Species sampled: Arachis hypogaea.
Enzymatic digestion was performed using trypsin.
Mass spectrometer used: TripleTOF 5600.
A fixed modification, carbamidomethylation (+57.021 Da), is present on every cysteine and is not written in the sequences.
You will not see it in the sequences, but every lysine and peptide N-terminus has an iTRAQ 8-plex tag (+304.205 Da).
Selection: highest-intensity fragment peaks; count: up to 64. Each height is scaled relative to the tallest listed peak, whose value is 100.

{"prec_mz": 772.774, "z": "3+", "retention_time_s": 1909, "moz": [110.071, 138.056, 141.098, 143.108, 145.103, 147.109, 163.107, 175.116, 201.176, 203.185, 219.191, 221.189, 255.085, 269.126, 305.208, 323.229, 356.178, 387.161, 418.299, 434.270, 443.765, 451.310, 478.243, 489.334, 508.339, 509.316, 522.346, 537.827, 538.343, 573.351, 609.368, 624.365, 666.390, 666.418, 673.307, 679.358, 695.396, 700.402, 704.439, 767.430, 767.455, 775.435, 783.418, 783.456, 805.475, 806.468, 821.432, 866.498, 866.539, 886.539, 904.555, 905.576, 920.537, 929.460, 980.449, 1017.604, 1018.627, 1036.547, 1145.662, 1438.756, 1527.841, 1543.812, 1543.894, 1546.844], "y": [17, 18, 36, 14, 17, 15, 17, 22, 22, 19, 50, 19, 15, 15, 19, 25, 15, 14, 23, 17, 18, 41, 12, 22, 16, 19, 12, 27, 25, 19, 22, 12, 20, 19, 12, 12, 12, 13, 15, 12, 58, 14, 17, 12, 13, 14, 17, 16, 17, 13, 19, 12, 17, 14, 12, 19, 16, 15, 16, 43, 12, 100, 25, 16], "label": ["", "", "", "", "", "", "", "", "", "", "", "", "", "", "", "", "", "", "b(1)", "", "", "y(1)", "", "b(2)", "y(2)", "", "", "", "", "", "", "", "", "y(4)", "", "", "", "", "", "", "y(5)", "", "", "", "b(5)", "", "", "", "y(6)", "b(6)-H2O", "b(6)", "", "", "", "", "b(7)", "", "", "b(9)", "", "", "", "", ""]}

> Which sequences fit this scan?
LASQTVLGAASM(+15.99)VTGTGK
Certainty: firm

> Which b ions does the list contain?
b1, b2, b5, b6, b7 and b9.

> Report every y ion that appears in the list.
y1, y2, y4, y5 and y6.